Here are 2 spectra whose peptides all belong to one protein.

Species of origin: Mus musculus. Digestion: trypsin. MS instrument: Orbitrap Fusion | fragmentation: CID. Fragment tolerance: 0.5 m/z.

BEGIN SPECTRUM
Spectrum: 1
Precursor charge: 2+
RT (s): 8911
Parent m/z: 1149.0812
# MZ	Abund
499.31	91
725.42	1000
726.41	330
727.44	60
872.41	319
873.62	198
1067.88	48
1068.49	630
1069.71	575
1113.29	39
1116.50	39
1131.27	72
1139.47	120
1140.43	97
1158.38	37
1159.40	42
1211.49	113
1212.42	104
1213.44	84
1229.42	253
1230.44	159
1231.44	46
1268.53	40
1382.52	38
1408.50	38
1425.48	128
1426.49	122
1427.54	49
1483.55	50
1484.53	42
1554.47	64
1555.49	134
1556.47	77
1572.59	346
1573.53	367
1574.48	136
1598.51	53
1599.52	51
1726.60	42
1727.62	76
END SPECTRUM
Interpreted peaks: 499.31 y4, 725.42 y6, 726.41 y6 13C, 872.41 y7, 1068.49 y9, 1139.47 y10, 1158.38 b10, 1211.49 b11-H2O, 1229.42 b11, 1230.44 b11 13C, 1268.53 y11, 1382.52 y12, 1408.50 b13-NH3, 1425.48 b13, 1426.49 b13 13C, 1483.55 y13, 1484.53 y13 13C, 1554.47 b14-H2O, 1555.49 b14-NH3, 1556.47 b14-NH3 13C, 1572.59 b14, 1573.53 b14 13C, 1598.51 y14, 1599.52 y14 13C, 1726.60 y15
Best candidate: VSVWVQDTNEAPVFPENPLR 0.99

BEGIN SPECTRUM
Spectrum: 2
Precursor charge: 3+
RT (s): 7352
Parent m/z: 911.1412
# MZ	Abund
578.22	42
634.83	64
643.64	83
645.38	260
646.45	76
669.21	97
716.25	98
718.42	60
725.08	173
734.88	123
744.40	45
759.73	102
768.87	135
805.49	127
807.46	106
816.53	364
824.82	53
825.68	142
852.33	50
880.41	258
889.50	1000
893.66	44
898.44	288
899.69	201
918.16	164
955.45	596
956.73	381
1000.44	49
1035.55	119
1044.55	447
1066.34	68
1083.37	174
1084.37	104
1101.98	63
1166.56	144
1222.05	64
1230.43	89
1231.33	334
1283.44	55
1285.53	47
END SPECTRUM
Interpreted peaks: 643.64 b10^2, 645.38 y5, 646.45 y5 13C, 716.25 b11-H2O^2 or b11-NH3^2, 725.08 b11^2, 744.40 y6, 768.87 b12^2, 816.53 b5, 898.44 y8, 955.45 y9, 1035.55 b18-NH3^2 or b18-H2O^2, 1044.55 b18^2, 1066.34 y10-NH3, 1083.37 y10, 1084.37 y10 13C, 1101.98 b19^2, 1166.56 b20^2, 1283.44 y12
Best candidate: SDK[TMT6plex]QQLGSVIYSIQGPGVDEEPR 0.99

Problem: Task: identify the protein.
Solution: Cadherin-15 (Cdh15, P33146).

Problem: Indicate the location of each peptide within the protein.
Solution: SDKQQLGSVIYSIQGPGVDEEPR (69-91), VSVWVQDTNEAPVFPENPLR (361-380).

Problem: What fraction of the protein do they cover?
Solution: Coverage 5% (43/784 residues).